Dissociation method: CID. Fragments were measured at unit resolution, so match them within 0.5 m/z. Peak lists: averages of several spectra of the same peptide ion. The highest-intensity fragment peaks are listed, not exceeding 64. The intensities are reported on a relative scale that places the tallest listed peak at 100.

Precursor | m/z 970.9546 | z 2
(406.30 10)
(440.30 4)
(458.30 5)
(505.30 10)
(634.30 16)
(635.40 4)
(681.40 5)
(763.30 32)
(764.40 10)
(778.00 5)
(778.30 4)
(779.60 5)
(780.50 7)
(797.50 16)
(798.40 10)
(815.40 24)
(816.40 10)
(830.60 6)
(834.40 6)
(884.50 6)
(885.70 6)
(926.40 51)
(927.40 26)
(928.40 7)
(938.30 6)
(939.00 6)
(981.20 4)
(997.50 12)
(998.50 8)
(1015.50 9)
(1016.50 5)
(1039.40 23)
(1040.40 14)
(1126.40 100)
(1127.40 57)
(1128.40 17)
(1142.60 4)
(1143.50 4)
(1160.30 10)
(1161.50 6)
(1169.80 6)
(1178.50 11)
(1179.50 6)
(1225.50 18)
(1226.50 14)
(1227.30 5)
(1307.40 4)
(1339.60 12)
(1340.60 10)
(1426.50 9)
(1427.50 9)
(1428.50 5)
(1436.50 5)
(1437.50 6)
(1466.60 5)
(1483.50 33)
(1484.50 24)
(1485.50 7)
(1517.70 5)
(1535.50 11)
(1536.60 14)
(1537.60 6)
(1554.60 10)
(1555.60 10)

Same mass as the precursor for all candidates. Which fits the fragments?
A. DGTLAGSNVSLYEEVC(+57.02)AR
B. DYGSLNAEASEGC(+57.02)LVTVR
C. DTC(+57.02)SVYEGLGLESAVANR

(A)

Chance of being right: 99%
What each peak is: y3+ (406.30) | y4+ (505.30) | y5+ (634.30) | y6+ (763.30) | y7+ (926.40) | y8+ (1039.40) | y9+ (1126.40) | y10+ (1225.50) | y11+ (1339.60) | y12+ (1426.50) | y13+ (1483.50) | y14+ (1554.60) | y14++ (778.00) | y15++ (834.40) | b5+ (458.30) | b9+ (815.40) | b11+ (1015.50) | b12+ (1178.50) | b13+ (1307.40) | b14+ (1436.50) | b15+ (1535.50) | y13-NH3+ (1466.60) | y14-H2O+ (1536.60) | b5-H2O+ (440.30) | b9-H2O+ (797.50) | b10-H2O+ (884.50) | b11-H2O+ (997.50) | b15-H2O+ (1517.70) | y5+ 13C (635.40) | y6+ 13C (764.40) | b9+ 13C (816.40) | y7+ 13C (927.40) | b11+ 13C (1016.50) | y8+ 13C (1040.40) | y9+ 13C (1127.40) | b12+ 13C (1179.50) | y10+ 13C (1226.50) | y11+ 13C (1340.60) | y12+ 13C (1427.50) | y13+ 13C (1484.50) | y14+ 13C (1555.60)